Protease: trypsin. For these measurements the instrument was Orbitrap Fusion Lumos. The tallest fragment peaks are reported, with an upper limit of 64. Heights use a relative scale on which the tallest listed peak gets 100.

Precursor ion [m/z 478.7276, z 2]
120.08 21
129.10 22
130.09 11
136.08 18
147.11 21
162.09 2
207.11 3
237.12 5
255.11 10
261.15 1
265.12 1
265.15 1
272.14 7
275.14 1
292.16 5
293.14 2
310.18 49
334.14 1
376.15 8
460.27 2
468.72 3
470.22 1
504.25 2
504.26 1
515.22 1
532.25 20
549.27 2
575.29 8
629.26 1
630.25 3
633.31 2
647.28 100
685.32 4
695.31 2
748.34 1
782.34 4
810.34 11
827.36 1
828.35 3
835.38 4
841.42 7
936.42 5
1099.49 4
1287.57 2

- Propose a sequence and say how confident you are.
  1) DRPYDYK (99%)

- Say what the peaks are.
  m/z 647.28: b5
m/z 310.18: y2
m/z 129.10: y1-H2O
m/z 147.11: y1
m/z 532.25: b4
m/z 136.08: Imm-Y
m/z 810.34: b6
m/z 130.09: y1-NH3
m/z 255.11: b2-NH3
m/z 376.15: internal PYD
m/z 841.42: y6
m/z 272.14: b2
m/z 292.16: y2-H2O
m/z 685.32: y5
m/z 782.34: a6
m/z 630.25: b5-NH3
m/z 504.25: a4
m/z 470.22: precursor-NH3 2+
m/z 515.22: b4-NH3
m/z 629.26: b5-H2O

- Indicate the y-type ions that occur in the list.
  y1, y2, y5 and y6.

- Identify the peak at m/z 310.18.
  The ion observed at m/z 310.18 is y2. It represents the last 2 residues (YK), charge 1+.

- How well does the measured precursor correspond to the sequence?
  The m/z calculates to 478.7272, so the error is +0.7 ppm.